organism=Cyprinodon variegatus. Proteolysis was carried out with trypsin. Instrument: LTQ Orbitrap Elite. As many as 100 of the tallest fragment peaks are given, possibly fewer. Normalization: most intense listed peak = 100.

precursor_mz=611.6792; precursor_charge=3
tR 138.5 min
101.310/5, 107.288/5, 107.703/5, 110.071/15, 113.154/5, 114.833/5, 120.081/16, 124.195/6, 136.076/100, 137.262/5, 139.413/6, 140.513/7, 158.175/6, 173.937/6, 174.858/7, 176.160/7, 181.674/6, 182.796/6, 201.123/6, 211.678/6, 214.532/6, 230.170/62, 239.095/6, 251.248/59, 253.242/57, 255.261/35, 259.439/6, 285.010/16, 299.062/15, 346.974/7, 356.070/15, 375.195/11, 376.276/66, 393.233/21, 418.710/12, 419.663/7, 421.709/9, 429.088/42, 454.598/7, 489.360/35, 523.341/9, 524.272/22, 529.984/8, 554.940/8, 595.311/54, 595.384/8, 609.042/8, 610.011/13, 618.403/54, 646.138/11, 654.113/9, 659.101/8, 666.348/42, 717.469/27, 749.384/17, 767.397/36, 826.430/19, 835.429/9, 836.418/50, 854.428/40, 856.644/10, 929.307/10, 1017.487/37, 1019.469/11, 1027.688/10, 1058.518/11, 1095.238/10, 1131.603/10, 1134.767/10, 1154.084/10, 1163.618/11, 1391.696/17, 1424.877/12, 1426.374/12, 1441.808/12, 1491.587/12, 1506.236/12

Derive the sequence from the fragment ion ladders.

The precursor sits at m/z 611.6792 with charge 3+, so the neutral mass is 1832.016 Da.

y series | from C-terminus | start H2O + H+ (19.018):
y1 376.276: +357.258 = K(+229.16)
y2 489.360: +113.084 = L/I
y3 618.403: +129.043 = E
y4 717.469: +99.066 = V
From the last y ion to the intact peptide (MH+): 1115.55 = a gap, left open

From the N-terminus, the b series, with one proton (1.007) as its origin:
b1 393.233: +392.226 = Y with the terminal +229.16
b2 524.272: +131.039 = M
b3 595.311: +71.039 = A
b4 666.348: +71.037 = A
b5 767.397: +101.049 = T
b6 854.428: +87.031 = S
b7 1017.487: +163.059 = Y

Given the precursor mass, the b ion at 1017.487 and the y ion at 717.469 break bonds that are 99.07 apart: V

The matched peptide is (tmt)-YMAATSYVVELK(tmt), calculated mass 1832.016 Da. The ladders do not distinguish L from I.

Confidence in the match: 0.99
Marked peaks: 376.276 -> y1 | 489.360 -> y2 | 618.403 -> y3 | 717.469 -> y4 | 393.233 -> b1 | 524.272 -> b2 | 595.311 -> b3 | 666.348 -> b4 | 767.397 -> b5 | 854.428 -> b6 | 1017.487 -> b7 | 749.384 -> b5-H2O | 836.418 -> b6-H2O | 826.430 -> a6 | 136.076 -> immonium Y | 230.170 -> intact tag